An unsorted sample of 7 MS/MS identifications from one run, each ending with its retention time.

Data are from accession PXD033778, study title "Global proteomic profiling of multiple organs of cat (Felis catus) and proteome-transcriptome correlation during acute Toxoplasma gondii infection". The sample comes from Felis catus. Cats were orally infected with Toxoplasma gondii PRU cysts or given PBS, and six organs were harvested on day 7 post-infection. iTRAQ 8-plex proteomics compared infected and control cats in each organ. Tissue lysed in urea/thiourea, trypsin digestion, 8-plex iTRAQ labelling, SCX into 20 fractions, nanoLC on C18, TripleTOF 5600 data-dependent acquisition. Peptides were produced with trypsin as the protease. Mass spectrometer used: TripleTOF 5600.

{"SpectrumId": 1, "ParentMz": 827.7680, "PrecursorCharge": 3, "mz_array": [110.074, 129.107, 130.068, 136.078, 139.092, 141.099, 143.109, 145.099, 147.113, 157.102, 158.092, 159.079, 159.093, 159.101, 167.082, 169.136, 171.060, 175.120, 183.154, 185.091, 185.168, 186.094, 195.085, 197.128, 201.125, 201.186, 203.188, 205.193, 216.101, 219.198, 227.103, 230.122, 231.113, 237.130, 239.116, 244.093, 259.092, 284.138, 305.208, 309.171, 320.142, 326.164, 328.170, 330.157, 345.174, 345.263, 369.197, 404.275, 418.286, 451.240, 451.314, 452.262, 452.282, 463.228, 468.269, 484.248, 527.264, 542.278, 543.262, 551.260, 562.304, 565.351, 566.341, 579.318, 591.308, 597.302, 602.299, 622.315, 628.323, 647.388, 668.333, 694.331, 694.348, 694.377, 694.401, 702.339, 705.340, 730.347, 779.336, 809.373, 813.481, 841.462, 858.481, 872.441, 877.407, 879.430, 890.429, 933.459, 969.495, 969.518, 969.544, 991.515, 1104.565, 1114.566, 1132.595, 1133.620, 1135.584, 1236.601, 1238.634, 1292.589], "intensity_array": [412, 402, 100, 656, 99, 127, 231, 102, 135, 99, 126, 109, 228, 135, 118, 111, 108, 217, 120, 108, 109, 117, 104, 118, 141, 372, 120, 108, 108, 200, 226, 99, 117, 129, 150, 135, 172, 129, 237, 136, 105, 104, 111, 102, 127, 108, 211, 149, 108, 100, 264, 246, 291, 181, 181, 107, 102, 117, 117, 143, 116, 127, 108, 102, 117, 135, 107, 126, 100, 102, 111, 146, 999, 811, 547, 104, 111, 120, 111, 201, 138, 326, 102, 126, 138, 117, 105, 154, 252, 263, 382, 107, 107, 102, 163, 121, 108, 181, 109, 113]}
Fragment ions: 175.12 is y1; 369.20 is y3; 468.27 is y4; 597.30 is y5; 1135.58 is y11; 452.28 is b1; 694.40 is b3; 841.46 is b4; 969.54 is b5; 1132.60 is b6; 158.09 is y1-NH3; 451.24 is y4-NH3; 1114.57 is b6-H2O; 813.48 is a4; 463.23 is internal-PEVH; 110.07 is H immonium; 136.08 is Y immonium
ID: [+304.2054]-FLEFQYLTGGLVDPEVHGR (0.99)
Eluted at 51.7 min

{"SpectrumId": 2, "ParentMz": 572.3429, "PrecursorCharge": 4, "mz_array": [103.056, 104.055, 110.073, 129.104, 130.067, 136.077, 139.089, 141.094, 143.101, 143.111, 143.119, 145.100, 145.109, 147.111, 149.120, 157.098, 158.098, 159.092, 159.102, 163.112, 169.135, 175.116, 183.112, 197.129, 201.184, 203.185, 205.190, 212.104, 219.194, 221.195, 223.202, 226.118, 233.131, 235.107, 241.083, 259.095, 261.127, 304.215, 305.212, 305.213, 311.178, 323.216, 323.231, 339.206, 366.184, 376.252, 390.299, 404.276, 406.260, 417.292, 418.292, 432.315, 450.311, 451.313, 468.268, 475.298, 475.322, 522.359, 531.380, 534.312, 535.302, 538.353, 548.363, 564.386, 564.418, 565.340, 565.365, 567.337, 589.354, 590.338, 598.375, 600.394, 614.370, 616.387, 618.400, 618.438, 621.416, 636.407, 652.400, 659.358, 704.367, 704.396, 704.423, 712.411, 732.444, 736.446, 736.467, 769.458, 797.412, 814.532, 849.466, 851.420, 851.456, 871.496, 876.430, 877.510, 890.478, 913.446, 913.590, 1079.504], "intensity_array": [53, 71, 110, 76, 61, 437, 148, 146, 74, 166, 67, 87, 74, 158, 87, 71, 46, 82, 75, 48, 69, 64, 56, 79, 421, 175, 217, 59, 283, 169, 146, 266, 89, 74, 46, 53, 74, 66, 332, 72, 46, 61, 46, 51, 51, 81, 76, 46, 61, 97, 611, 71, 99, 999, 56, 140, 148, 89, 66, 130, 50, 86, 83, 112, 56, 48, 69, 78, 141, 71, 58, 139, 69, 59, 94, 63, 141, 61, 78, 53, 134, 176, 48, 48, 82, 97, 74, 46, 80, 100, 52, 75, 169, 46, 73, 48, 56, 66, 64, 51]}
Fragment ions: 451.31 is y1; 565.37 is y2; 652.40 is y3; 877.51 is y5; 418.29 is b1; 531.38 is b2; 814.53 is b5; 913.59 is b6; 600.39 is b3-H2O; 390.30 is a1; 305.21 is intact tag
ID: [+304.2054]-LLSPVVPQISAPQSNK[+304.2054] (0.99)
Eluted at 38.5 min

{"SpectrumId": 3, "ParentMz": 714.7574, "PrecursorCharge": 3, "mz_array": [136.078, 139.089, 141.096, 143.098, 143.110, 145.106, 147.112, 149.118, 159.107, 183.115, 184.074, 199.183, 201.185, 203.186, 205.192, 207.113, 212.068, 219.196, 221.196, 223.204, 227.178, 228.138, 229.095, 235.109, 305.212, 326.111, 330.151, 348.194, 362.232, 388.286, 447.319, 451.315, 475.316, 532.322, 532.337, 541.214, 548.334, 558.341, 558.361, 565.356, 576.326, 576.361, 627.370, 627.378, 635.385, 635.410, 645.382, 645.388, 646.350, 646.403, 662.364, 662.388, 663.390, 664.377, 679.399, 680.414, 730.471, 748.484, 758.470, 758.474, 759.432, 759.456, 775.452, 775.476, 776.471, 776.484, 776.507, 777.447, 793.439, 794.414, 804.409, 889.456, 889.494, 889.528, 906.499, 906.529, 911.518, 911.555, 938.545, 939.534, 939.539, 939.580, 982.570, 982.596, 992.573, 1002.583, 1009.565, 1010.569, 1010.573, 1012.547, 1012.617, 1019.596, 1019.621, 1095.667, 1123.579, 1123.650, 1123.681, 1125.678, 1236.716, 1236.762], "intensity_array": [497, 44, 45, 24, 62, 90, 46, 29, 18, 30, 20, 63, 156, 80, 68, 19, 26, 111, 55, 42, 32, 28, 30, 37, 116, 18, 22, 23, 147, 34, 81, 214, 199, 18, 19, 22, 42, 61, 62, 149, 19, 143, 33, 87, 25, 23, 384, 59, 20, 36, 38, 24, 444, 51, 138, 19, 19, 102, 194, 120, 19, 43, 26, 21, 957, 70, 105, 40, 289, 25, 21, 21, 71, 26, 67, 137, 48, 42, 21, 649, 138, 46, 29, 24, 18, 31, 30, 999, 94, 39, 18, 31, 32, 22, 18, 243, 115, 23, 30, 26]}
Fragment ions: 451.32 is y1; 565.36 is y2; 679.40 is y3; 793.44 is y4; 906.53 is y5; 1019.62 is y6; 362.23 is b1; 475.32 is b2; 576.36 is b3; 663.39 is b4; 776.48 is b5; 939.54 is b6; 1010.57 is b7; 1123.65 is b8; 548.33 is y2-NH3; 662.36 is y3-NH3; 889.49 is y5-NH3; 1002.58 is y6-NH3; 558.34 is y7-NH3++; 775.45 is y11-NH3++; 645.39 is b4-H2O; 758.47 is b5-H2O; 992.57 is b7-H2O; 447.32 is a2; 748.48 is a5; 1095.67 is a8; 136.08 is Y immonium; 305.21 is intact tag
ID: [+304.2054]-GLTSLYALILNNNK[+304.2054] (0.99)
Eluted at 50.8 min

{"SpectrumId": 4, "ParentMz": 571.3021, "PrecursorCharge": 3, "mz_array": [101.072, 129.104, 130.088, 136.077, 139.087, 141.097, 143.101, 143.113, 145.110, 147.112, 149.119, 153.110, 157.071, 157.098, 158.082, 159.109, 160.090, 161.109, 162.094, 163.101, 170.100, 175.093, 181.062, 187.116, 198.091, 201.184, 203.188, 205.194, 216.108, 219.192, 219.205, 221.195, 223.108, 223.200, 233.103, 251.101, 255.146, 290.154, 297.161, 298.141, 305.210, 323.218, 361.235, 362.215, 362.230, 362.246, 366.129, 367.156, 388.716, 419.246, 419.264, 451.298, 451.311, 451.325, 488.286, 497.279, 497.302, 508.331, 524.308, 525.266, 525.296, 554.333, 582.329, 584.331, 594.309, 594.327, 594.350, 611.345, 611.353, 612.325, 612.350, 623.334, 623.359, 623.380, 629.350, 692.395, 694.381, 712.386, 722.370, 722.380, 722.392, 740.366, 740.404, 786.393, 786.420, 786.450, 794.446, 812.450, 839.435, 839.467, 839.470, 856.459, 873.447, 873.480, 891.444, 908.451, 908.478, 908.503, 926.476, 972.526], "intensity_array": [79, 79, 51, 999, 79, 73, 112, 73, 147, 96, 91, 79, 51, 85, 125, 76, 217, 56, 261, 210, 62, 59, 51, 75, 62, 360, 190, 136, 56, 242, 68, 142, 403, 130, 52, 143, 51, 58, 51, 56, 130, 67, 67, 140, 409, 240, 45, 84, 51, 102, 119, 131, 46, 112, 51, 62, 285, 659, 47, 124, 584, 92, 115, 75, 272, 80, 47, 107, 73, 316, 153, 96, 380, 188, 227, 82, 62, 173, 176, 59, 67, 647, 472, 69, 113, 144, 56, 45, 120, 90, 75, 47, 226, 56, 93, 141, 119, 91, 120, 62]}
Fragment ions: 451.33 is y1; 508.33 is y2; 623.36 is y3; 786.42 is y4; 873.45 is y5; 972.53 is y6; 594.31 is y8++; 362.23 is b1; 525.30 is b2; 612.33 is b3; 740.37 is b4; 839.47 is b5; 926.48 is b6; 594.33 is b3-H2O; 722.38 is b4-H2O; 908.48 is b6-H2O; 497.30 is a2; 584.33 is a3; 712.39 is a4; 366.13 is internal-SYD; 136.08 is Y immonium; 305.21 is intact tag
ID: [+304.2054]-GYSQVSYDGK[+304.2054] (0.99)
Eluted at 21.5 min

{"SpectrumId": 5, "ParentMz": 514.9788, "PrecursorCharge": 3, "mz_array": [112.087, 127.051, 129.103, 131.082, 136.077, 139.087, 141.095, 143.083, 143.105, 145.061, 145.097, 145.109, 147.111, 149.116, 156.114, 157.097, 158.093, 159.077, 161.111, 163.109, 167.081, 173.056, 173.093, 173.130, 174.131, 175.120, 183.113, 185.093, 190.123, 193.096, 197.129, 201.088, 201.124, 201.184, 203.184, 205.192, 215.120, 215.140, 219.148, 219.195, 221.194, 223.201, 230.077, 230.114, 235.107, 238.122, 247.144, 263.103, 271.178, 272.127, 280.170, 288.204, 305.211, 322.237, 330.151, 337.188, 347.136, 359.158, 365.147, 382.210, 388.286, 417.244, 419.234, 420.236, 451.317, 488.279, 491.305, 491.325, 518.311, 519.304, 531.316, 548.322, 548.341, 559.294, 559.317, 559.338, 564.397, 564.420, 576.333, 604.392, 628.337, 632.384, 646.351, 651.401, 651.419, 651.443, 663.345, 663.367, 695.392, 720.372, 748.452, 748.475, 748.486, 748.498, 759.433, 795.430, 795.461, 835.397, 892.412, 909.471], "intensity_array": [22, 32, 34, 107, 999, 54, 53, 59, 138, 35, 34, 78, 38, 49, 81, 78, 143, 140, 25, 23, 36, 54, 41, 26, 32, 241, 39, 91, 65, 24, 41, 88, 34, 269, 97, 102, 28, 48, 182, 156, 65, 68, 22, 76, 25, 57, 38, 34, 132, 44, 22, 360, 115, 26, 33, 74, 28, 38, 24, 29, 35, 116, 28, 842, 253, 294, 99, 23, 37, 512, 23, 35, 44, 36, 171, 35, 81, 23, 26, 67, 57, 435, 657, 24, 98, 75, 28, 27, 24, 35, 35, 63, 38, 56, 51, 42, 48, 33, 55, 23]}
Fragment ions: 451.32 is y1; 564.40 is y2; 651.44 is y3; 748.49 is y4; 420.24 is b1; 519.30 is b2; 632.38 is b3; 795.46 is b4; 491.31 is a2; 604.39 is a3; 136.08 is Y immonium; 305.21 is intact tag
ID: [+304.2054]-DVLYPSLK[+304.2054] (0.99)
Eluted at 30.0 min

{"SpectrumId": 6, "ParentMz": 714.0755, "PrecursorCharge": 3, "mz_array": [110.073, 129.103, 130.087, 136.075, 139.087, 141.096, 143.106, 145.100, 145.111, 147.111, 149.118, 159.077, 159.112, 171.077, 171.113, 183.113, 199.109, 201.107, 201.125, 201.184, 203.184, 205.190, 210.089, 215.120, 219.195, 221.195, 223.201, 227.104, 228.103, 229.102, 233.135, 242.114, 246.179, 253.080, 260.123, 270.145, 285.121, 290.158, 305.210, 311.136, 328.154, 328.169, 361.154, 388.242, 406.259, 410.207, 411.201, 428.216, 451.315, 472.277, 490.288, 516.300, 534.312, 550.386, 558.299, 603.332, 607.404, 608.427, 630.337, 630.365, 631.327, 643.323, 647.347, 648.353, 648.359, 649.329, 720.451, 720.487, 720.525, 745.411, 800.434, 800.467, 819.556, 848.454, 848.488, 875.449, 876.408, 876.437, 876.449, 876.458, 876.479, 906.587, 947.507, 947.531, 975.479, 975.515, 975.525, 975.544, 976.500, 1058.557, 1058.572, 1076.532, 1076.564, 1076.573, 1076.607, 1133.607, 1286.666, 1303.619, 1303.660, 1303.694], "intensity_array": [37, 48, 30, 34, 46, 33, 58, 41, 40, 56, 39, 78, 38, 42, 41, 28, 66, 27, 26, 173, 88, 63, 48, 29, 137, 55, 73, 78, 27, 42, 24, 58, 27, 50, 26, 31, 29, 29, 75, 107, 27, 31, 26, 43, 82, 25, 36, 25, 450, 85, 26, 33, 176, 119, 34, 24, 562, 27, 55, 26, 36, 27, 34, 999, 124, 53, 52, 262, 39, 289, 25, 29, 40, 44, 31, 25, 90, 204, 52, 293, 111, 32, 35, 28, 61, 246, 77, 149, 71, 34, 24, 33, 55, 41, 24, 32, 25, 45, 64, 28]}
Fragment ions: 451.32 is y1; 550.39 is y2; 607.40 is y3; 720.49 is y4; 819.56 is y5; 906.59 is y6; 406.26 is b1; 534.31 is b2; 648.36 is b3; 745.41 is b4; 876.46 is b5; 975.53 is b6; 1076.57 is b7; 516.30 is b2-H2O; 631.33 is b3-NH3; 1058.56 is b7-H2O; 1303.66 is b10-H2O; 848.45 is a5; 242.11 is internal-TGT-H2O; 260.12 is internal-TGT; 328.17 is internal-PMV; 305.21 is intact tag
ID: [+304.2054]-TQNPMVTGTSVLGVK[+304.2054] (0.99)
Eluted at 32.3 min

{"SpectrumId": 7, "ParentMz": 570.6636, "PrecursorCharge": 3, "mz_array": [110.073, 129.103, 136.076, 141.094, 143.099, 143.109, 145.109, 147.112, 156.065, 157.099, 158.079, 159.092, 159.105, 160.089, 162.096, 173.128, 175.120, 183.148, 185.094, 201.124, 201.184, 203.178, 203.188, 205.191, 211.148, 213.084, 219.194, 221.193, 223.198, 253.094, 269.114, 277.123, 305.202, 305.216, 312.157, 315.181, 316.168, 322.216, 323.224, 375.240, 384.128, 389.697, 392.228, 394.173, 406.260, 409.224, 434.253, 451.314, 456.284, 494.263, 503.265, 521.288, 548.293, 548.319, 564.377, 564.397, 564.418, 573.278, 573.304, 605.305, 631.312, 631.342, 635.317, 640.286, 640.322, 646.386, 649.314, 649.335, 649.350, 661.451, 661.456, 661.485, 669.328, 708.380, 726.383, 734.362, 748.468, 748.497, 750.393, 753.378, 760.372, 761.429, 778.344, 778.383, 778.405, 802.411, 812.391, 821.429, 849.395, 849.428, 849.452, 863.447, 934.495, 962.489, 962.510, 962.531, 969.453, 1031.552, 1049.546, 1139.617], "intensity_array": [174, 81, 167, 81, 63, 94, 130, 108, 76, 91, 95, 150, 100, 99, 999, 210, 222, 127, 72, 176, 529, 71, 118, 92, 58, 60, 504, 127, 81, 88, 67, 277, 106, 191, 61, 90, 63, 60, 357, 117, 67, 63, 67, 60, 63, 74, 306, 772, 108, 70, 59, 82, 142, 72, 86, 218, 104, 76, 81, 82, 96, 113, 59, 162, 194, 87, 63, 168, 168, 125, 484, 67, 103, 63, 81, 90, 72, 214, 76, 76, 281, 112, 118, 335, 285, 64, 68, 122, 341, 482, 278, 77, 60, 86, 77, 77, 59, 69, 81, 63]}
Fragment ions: 451.31 is y1; 564.40 is y2; 661.46 is y3; 748.50 is y4; 434.25 is b1; 548.29 is b2; 649.35 is b3; 778.38 is b4; 849.43 is b5; 962.51 is b6; 1049.55 is b7; 631.34 is b3-H2O; 760.37 is b4-H2O; 1031.55 is b7-H2O; 406.26 is a1; 750.39 is a4; 821.43 is a5
ID: [+304.2054]-ENTEAISPLK[+304.2054] (0.99)
Eluted at 24.0 min